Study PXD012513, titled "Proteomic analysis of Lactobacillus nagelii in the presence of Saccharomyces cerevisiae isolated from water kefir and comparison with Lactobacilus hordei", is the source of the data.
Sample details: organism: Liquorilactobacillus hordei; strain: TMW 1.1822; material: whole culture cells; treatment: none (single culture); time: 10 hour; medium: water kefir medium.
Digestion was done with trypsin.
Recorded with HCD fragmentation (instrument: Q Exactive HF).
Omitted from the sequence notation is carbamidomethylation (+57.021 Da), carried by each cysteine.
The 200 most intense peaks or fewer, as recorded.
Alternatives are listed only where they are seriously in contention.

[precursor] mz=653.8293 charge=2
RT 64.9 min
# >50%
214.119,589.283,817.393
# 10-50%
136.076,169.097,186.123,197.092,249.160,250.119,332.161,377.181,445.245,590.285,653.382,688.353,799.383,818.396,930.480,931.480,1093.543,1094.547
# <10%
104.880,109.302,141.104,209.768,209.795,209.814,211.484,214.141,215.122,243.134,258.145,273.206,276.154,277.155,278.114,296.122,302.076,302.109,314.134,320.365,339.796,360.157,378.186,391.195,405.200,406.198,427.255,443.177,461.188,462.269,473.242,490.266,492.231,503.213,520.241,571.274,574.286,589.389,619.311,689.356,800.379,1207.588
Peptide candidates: {"VNYLEVPSEEK": "99%"}
Mods: none | Explained intensity: 85% | Protein's organism: Liquorilactobacillus hordei
Assigned peaks: 136.08 immonium Y, 186.12 a2+, 197.09 b2-NH3+, 214.12 b2+, 215.12 b2+ M+1, 243.13 int(LE), 249.16 int(YL-CO), 250.12 int(NY-CO), 258.15 y2-H2O+, 276.15 y2+, 277.16 int(YL), 278.11 int(NY), 296.12 int(PSE-H2O), 314.13 int(PSE), 360.16 b3-NH3+, 377.18 b3+, 378.19 b3+ M+1, 391.20 int(NYL), 405.20 y3+, 406.20 int(YLE), 443.18 int(PSEE), 462.27 a4+, 473.24 b4-NH3+, 490.27 b4+, 492.23 y4+, 520.24 int(NYLE), 571.27 y5-H2O+, 589.28 y5+, 590.29 y5+ M+1, 619.31 b5+, 688.35 y6+, 689.36 y6+ M+1, 799.38 y7-H2O+, 817.39 y7+, 818.40 y7+ M+1, 930.48 y8+, 931.48 y8+ M+1, 1093.54 y9+, 1094.55 y9+ M+1, 1207.59 y10+